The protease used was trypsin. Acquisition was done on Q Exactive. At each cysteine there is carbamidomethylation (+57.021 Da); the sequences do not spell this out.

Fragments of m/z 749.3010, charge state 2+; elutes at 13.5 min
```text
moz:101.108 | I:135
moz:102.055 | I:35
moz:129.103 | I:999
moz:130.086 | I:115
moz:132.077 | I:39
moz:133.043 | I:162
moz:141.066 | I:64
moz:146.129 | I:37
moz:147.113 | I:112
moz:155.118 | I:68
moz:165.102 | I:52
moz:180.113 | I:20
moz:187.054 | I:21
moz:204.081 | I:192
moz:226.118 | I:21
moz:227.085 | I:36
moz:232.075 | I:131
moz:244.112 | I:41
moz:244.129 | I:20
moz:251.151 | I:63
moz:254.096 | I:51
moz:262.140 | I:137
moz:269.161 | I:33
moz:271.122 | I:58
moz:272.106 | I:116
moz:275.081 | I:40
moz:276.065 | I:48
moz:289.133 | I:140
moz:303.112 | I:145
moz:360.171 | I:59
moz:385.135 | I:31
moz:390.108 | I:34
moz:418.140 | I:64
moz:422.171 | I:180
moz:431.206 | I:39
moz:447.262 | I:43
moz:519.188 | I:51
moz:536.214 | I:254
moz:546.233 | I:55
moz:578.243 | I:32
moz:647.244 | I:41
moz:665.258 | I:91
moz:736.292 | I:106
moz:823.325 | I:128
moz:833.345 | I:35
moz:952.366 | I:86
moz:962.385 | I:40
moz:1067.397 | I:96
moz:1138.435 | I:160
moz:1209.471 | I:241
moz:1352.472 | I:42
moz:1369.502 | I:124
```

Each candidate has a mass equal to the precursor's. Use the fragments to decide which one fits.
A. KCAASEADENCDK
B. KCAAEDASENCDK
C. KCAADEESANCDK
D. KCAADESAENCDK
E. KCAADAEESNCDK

Best fit: D

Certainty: high, 99%
What each peak is: 129.103 [y(1)-H2O], 536.214 [y(4)], 1209.471 [y(11)], 204.081 [CA-CO internal], 422.171 [y(3)], 133.043 [imm. C(cam)], 1138.435 [y(10)], 303.112 [CAA internal], 289.133 [b(2)], 262.140 [y(2)], 101.108 [a(1)], 232.075 [CA internal], 823.325 [y(7)], 1369.502 [y(12)], 272.106 [b(2)-NH3], 130.086 [y(1)-NH3], 147.113 [y(1)], 736.292 [y(6)], 1067.397 [y(9)], 665.258 [y(5)], 952.366 [y(8)], 418.140 [CAAD internal], 360.171 [b(3)], 271.122 [b(2)-H2O], 546.233 [b(5)], 519.188 [y(4)-NH3], 276.065 [CD internal], 1352.472 [y(12)-NH3], 647.244 [y(5)-H2O], 275.081 [NC internal], 962.385 [b(9)], 431.206 [b(4)], 102.055 [imm. E], 833.345 [b(8)], 390.108 [NCD internal], 244.129 [y(2)-H2O]